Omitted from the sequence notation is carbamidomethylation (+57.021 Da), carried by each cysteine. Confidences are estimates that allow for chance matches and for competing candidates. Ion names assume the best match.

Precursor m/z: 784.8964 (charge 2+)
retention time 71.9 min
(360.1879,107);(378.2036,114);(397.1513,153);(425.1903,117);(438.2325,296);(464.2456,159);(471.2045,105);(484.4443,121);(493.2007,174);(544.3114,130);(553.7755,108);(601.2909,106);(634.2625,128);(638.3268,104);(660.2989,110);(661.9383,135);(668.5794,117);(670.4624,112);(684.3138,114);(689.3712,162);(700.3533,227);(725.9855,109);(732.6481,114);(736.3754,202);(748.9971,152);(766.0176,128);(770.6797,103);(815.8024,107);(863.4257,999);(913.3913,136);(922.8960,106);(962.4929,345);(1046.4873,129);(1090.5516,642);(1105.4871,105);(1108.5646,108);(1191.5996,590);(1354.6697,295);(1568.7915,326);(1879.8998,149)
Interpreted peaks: 438.23 (y4) | 601.29 (y5 +Y) | 863.43 (y7 +YV) | 962.49 (y8 +V) | 1090.55 (y10 +GA) | 1191.60 (y11 +T) | 1354.67 (y12 +Y) | 378.20 (b3 +LTY) | 360.19 (b3-H2O) | 1568.79 (p)
Peptide matches:
1. LTYTGAVYVYFGSK (prob. 0.99)
PTMs: none
Bond coverage: 7 of 13
Organism: Bos taurus
Observed mass: 1567.778 Da
Order not fixed by the main ion series: L1-T2, G5-A6, Y8-V9, F11-K14

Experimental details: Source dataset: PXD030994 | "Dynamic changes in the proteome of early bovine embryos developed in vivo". Derived from Bos taurus. The study follows proteome changes across preimplantation development of bovine embryos produced in vivo in superovulated, inseminated donor cows. Pools of embryos at successive stages (8-12 cell, morula, compact morula, blastocyst in these runs) were compared by label-free spectral counting, with pairwise comparisons between consecutive stages. Proteolysis was carried out with trypsin. Tandem mass spectra were obtained on timsTOF Pro.